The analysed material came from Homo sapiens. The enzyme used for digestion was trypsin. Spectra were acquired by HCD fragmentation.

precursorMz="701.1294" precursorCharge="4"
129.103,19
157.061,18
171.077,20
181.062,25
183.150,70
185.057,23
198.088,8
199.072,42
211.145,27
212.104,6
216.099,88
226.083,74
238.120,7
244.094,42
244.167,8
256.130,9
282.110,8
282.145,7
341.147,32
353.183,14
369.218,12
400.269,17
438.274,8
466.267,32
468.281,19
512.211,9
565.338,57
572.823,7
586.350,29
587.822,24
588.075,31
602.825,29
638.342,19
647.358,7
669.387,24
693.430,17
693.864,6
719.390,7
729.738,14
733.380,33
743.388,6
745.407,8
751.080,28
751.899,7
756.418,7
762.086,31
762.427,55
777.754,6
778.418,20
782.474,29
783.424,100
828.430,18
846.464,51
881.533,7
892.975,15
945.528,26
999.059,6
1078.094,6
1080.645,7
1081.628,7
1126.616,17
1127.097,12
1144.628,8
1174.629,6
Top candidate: NEPIPPSALVKPNANDAQVLM(ox)WRPK (99%)
PTMs: oxidation on M21
Elemental formula: C125H201N35O36S
Calculated mass: 2800.4694 Da
Intensity explained: 56%
Bonds covered: 12 of 24
Protein's organism: Homo sapiens
Observed mass: 2800.488 Da
Peak annotations:
mz,ion
244.167,y2
400.269,y3
586.350,y4
733.380,y5
846.464,y6
945.528,y7
1144.628,y9
572.823,y9^2+
828.430,y14^2+
751.080,y20^3+
1174.629,y21^2+
783.424,y21^3+
244.094,b2
341.147,b3
129.103,y1-H2O
669.387,y5-CH4SO
782.474,y6-CH4SO
881.533,y7-CH4SO
226.083,b2-H2O
216.099,a2
238.120,int PSA-H2O
256.130,int PSA
282.145,int PPS
353.183,int PPSA
466.267,int PPSAL
468.281,int PSALV
512.211,int PNAND
565.338,int PPSALV